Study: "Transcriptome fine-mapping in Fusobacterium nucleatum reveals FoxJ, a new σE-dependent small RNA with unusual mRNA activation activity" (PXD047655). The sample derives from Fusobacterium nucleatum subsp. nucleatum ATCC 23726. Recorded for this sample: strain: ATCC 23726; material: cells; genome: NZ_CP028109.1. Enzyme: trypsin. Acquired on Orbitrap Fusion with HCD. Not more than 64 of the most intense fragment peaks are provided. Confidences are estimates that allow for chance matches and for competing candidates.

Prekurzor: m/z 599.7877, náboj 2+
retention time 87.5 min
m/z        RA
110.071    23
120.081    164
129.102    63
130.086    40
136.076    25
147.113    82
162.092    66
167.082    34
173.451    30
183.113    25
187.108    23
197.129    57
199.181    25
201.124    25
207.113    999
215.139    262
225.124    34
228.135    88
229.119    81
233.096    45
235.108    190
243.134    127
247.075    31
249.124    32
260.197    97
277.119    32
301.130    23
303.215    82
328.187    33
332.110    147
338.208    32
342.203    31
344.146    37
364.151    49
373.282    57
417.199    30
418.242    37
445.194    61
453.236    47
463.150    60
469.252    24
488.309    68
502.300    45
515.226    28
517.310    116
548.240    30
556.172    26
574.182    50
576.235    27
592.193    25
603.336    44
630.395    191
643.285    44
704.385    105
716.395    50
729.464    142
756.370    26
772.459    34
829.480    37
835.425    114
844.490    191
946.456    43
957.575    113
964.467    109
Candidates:
* SFEMTDDLLK, probability 99%
Elemental formula: C52H83N11O19S
Calculated monoisotopic mass: 1197.5587 Da
Precursor mass error: +1.8 ppm
Intensity explained: 54%
Protein's organism: Fusobacterium nucleatum
Observed mass: 1197.561 Da
Order not fixed by the main ion series: S1-F2
Peak annotations:
  207.113 a2
  235.108 b2
  120.081 immonium F
  332.110 internal TDD
  835.425 y7
  964.467 y8
  704.385 y6
  260.197 y2
  147.113 y1
  229.119 internal DL
  488.309 y4
  129.102 y1-H2O
  445.194 internal TDDL
  463.150 internal MTDD
  373.282 y3
  364.151 b3
  233.096 internal MT
  603.336 y5
  946.456 y8-H2O
  130.086 y1-NH3
  344.146 internal DDL
  277.119 internal FE
  249.124 internal FE-CO
  342.203 internal DLL
  201.124 internal DL-CO
Probable second peptide in the scan: ELLDVLVDRK (2+), giving b2 243.134, y2 303.215, y3 418.242, y4 517.310, y5 630.395, y6 729.464, y7 844.490, y8 957.575